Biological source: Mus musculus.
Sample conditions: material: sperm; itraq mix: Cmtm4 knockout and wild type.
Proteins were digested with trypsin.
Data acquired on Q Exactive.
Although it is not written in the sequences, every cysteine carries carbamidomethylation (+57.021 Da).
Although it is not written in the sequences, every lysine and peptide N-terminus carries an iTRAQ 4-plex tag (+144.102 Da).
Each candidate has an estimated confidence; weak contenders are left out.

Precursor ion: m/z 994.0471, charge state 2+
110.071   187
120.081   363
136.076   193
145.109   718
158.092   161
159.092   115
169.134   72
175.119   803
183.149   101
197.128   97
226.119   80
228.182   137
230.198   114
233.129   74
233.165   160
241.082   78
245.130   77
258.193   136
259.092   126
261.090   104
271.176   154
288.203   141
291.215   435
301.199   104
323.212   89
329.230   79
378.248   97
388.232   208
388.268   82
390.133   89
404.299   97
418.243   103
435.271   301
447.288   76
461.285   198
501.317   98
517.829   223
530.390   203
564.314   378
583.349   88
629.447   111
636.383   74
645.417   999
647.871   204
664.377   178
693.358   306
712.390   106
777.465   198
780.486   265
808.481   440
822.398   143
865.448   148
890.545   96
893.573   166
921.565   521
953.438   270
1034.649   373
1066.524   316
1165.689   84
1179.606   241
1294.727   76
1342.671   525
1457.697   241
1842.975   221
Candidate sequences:
  IKDYLLMEEEFIR (0.99)
PTMs: only the fixed ones | Elemental formula: C86[13C]6H147N19[15N]2O25S | Intensity explained: 77% | Cleavages seen: 12 of 12 | From protein: 26S proteasome regulatory subunit 4 (Psmc1, P62192) | Protein positions: 68-80 | Measured neutral mass: 1986.080 Da | Order not fixed by the main ion series: none
Peak identities:
110.071   187 [n/a]
120.081   363 [imm F]
136.076   193 [imm Y]
145.109   718 [tag ion]
158.092   161 [y1-NH3+]
159.092   115 [n/a]
169.134   72 [n/a]
175.119   803 [y1+]
183.149   101 [n/a]
197.128   97 [n/a]
226.119   80 [n/a]
228.182   137 [n/a]
230.198   114 [a1+]
233.129   74 [n/a]
233.165   160 [n/a]
241.082   78 [int. EE-H2O]
245.130   77 [int. LM]
258.193   136 [b1+]
259.092   126 [int. EE]
261.090   104 [int. ME]
271.176   154 [y2-NH3+]
288.203   141 [y2+]
291.215   435 [n/a]
301.199   104 [n/a]
323.212   89 [n/a]
329.230   79 [n/a]
378.248   97 [n/a]
388.232   208 [int. KD]
388.268   82 [n/a]
390.133   89 [int. MEE]
404.299   97 [n/a]
418.243   103 [y3-NH3+]
435.271   301 [y3+]
447.288   76 [n/a]
461.285   198 [n/a]
501.317   98 [n/a]
517.829   223 [b6++]
530.390   203 [b2+]
564.314   378 [y4+]
583.349   88 [b7++]
629.447   111 [n/a]
636.383   74 [n/a]
645.417   999 [b3+]
647.871   204 [b8++]
664.377   178 [int. KDYL]
693.358   306 [y5+]
712.390   106 [b9++]
777.465   198 [n/a]
780.486   265 [a4+]
808.481   440 [b4+]
822.398   143 [y6+]
865.448   148 [y12++]
890.545   96 [n/a]
893.573   166 [a5+]
921.565   521 [b5+]
953.438   270 [y7+]
1034.649   373 [b6+]
1066.524   316 [y8+]
1165.689   84 [b7+]
1179.606   241 [y9+]
1294.727   76 [b8+]
1342.671   525 [y10+]
1457.697   241 [y11+]
1842.975   221 [n/a]